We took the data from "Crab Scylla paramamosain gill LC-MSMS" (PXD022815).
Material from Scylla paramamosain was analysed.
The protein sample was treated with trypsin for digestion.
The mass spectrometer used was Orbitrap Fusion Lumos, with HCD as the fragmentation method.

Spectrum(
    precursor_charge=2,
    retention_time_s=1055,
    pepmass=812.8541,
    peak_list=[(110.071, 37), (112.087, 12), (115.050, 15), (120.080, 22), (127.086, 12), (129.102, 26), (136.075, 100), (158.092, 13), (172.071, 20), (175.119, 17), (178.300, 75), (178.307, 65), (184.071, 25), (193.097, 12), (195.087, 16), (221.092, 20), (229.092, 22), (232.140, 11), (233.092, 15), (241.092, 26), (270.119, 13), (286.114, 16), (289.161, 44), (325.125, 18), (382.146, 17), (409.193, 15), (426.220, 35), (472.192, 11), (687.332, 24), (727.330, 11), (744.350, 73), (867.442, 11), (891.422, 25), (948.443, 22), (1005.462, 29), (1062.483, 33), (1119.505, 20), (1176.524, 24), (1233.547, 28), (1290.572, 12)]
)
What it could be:
* YGGGGGGGGFGGGFHGGRGG (prob. 0.98)
Matched intensity: 55%; Backbone bonds with an ion: 10 of 19; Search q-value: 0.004; From protein: Uncharacterized protein (O3P69_006056, A0AAW0U7Y3); Position in protein: 199-218; Species: Scylla paramamosain; Termini: one end was not made by the enzyme; Residues the ladder does not order: Y1-G2, F10-G12, F14-G17, R18-G20
Peak identities: 110.071: H immonium, 112.087: R-NH3 immonium, 115.050: y2-H2O, 120.080: F immonium, 136.075: Y immonium, 172.071: int(GGG), 193.097: a2, 195.087: int(HG), 221.092: b2, 229.092: int(GGGG), 289.161: y3, 687.332: y7, 727.330: y8-NH3, 744.350: y8, 1005.462: y11, 1062.483: y12, 1119.505: y13, 1176.524: y14, 1233.547: y15, 1290.572: y16